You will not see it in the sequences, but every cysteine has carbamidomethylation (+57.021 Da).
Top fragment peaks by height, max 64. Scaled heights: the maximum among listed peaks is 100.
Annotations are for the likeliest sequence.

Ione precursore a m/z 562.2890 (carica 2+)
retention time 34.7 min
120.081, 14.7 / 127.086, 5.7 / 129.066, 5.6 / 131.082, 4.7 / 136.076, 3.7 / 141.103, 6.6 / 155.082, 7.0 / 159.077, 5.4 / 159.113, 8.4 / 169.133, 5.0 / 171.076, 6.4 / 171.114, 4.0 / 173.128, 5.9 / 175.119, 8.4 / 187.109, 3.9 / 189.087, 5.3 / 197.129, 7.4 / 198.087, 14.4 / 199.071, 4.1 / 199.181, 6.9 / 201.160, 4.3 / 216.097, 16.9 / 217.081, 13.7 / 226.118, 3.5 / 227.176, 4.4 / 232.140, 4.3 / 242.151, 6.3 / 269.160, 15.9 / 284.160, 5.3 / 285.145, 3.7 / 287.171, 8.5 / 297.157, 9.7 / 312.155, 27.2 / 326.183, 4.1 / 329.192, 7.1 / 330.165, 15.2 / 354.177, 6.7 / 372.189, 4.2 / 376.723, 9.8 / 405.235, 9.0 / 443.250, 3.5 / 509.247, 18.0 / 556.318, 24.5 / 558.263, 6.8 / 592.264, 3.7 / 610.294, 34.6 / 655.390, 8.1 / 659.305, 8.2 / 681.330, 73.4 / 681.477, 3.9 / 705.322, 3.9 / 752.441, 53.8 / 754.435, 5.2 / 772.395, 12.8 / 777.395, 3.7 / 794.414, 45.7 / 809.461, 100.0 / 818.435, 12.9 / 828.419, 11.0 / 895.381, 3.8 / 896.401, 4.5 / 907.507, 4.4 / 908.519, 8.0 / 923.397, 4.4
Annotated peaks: [(136.076, "immonium Y"), (175.119, "y1"), (189.087, "a2"), (198.087, "int TGG-H2O"), (199.071, "b2-H2O"), (216.097, "int TGG"), (217.081, "b2"), (232.140, "y2"), (312.155, "b3-H2O"), (330.165, "b3"), (443.250, "b4"), (509.247, "y5"), (610.294, "y6"), (681.330, "y7"), (777.395, "y8-NH3"), (794.414, "y8"), (907.507, "y9")]
Top candidate: N[Deamidated]TIIATGGYGR (prob. 95%)
Mods: deamidation on N1
Formula: C48H78N14O17
Theoretical neutral mass: 1122.5669 Da
Error: -3.1 ppm
Bonds covered: 7 of 10
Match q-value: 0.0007
From protein: Succinate dehydrogenase [ubiquinone] flavoprotein subunit, mitochondrial (Sdha, Q920L2)
Taxon: Rattus norvegicus
Residues the ladder does not order: N1-T2, G7-Y9

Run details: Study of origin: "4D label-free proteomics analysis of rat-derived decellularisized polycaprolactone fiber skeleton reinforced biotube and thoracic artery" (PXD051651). Species: Rattus norvegicus. Sample details: material: decellularized polycaprolactone fiber reinforced biotube. The proteins had been digested by trypsin. The spectra come from Orbitrap Fusion, and fragmentation was by HCD.